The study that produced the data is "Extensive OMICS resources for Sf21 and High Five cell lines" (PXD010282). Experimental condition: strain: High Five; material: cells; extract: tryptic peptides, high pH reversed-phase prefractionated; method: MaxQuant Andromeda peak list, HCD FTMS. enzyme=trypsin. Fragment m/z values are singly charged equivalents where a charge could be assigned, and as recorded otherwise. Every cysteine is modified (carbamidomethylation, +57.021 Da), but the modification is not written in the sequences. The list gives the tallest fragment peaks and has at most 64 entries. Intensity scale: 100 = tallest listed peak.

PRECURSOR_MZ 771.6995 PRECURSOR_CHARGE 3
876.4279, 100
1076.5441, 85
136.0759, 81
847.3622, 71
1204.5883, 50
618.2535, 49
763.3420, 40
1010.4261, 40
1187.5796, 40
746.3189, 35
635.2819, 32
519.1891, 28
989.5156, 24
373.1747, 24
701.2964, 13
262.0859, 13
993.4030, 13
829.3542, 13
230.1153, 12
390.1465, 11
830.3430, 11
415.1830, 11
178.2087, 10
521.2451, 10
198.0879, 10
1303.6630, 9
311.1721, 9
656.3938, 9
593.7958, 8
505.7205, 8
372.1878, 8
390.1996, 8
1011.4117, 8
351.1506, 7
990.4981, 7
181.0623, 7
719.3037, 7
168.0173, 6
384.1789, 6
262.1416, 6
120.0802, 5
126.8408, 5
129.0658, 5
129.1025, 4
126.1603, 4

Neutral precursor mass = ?
That works out to 2312.077 Da: (m/z − 1.00728) × 3.

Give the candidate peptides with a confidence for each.
#1 NM[Oxidation]QEVTQYVQSLLQNMQDK [0.99]

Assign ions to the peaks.
129.1025 (y1-H2O) | 136.0759 (immonium Y) | 198.0879 (b2-CH4SO) | 230.1153 (int TQ) | 262.0859 (b2) | 262.1416 (y2) | 372.1878 (y3-H2O) | 373.1747 (y3-NH3) | 390.1465 (b3) | 390.1996 (y3) | 519.1891 (b4) | 521.2451 (y4) | 593.7958 (y10-H2O^2) | 618.2535 (b5) | 635.2819 (y5) | 701.2964 (b6-H2O) | 719.3037 (b6) | 746.3189 (y6-NH3) | 763.3420 (y6) | 829.3542 (b7-H2O) | 830.3430 (b7-NH3) | 847.3622 (b7) | 876.4279 (y7) | 989.5156 (y8) | 993.4030 (b8-NH3) | 1010.4261 (b8) | 1076.5441 (y9) | 1187.5796 (y10-NH3) | 1204.5883 (y10) | 1303.6630 (y11)